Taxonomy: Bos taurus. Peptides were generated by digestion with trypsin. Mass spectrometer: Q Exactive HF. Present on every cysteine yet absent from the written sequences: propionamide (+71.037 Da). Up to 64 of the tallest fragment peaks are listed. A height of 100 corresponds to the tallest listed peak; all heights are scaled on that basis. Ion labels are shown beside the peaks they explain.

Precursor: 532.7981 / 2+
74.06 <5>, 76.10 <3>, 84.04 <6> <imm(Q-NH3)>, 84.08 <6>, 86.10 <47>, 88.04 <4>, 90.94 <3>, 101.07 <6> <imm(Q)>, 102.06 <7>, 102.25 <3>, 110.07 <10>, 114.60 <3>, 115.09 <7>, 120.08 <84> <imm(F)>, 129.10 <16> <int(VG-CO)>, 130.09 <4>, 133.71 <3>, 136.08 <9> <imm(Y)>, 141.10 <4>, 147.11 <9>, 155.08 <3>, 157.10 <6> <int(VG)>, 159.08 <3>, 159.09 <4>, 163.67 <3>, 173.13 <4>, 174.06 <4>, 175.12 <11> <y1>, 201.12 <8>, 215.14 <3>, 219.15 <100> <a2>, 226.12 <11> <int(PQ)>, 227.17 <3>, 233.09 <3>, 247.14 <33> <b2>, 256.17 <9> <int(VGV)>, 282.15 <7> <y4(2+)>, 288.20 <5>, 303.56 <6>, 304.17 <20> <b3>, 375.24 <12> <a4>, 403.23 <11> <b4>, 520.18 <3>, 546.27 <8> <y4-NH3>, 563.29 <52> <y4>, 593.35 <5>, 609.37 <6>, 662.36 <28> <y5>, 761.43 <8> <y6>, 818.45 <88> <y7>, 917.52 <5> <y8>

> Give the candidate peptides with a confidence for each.
1. FVGVVPQYR (confidence 99%)